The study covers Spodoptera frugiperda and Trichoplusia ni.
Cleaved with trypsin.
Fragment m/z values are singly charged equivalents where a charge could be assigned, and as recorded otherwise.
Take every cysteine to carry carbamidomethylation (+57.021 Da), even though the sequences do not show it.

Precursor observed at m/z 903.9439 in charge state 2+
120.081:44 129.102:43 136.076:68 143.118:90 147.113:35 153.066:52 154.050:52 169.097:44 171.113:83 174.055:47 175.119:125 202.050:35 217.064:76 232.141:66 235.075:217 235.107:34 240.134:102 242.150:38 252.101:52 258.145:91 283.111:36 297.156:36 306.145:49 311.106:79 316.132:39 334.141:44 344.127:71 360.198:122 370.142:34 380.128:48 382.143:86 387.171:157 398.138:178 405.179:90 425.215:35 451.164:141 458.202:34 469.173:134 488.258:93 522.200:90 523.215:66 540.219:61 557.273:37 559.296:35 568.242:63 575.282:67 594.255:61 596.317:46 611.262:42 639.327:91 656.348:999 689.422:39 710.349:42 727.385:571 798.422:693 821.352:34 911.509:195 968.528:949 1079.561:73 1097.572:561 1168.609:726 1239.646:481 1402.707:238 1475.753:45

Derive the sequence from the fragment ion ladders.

The precursor ion at m/z 903.9439 carries charge 2+, so its neutral mass is 1805.873 Da.

y series, read from the C-terminus, beginning at water plus a proton (19.018):
y1 175.119: +156.101 = R
y2 232.141: +57.022 = G
y(n) 360.198: +128.057 = a gap that may be Q, or A + G (this step gives no order)
y(n) 488.258: +128.060 = a gap that may be Q, or A + G (this step gives no order)
y(n) 559.296: +71.038 = A
y(n) 656.348: +97.052 = P
y(n) 727.385: +71.037 = A
y(n) 798.422: +71.037 = A
y(n) 911.509: +113.087 = L/I
y(n) 968.528: +57.019 = G
y(n) 1097.572: +129.044 = E
y(n) 1168.609: +71.037 = A
y(n) 1239.646: +71.037 = A
y(n) 1402.707: +163.061 = Y
Gap from the last y ion to MH+: 404.17 = a gap, left open

Reading the b ions from the N-terminus, with a proton (1.007) as the start:
b2 171.113: +170.106 = a gap that may be A + V, or G + L/I (this step gives no order)
b3 258.145: +87.032 = S
b4 405.179: +147.034 = M(+15.99)
b5 568.242: +163.063 = Y

So far the sequence reads <gap 170.106>SM(ox)YAAEGLAAPA<gap 128.060><gap 128.057>GR, with masses in place of the unread parts. L = Leu or Ile.

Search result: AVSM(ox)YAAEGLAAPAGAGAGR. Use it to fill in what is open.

Gap 170.106 -> AV (170.106)
Gap 128.060 -> GA (128.059)
Gap 128.057 -> GA (128.059)
Peptide mass: 1805.873 Da (calculated).

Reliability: 0.99
Matched peaks:
175.119,y1+
232.141,y2+
360.198,y4+
488.258,y6+
559.296,y7+
656.348,y8+
727.385,y9+
798.422,y10+
911.509,y11+
968.528,y12+
1097.572,y13+
1168.609,y14+
1239.646,y15+
1402.707,y16+
171.113,b2+
258.145,b3+
405.179,b4+
568.242,b5+
639.327,y8-NH3+
1079.561,y13-H2O+
240.134,b3-H2O+
387.171,b4-H2O+
575.282,b6-CH4SO+
821.352,b8-H2O+
143.118,a2+
169.097,internal AP
217.064,internal SM(ox)-H2O
235.075,internal SM(ox)
235.107,internal YA
242.150,internal GLA
283.111,internal M(ox)Y-CO
297.156,internal APAG
306.145,internal YAA
311.106,internal M(ox)Y
316.132,internal VSM(ox)-H2O
334.141,internal VSM(ox)
380.128,internal SM(ox)Y-H2O
382.143,internal M(ox)YA
398.138,internal SM(ox)Y
425.215,internal PAGAGA
469.173,internal SM(ox)YA
136.076,Imm-Y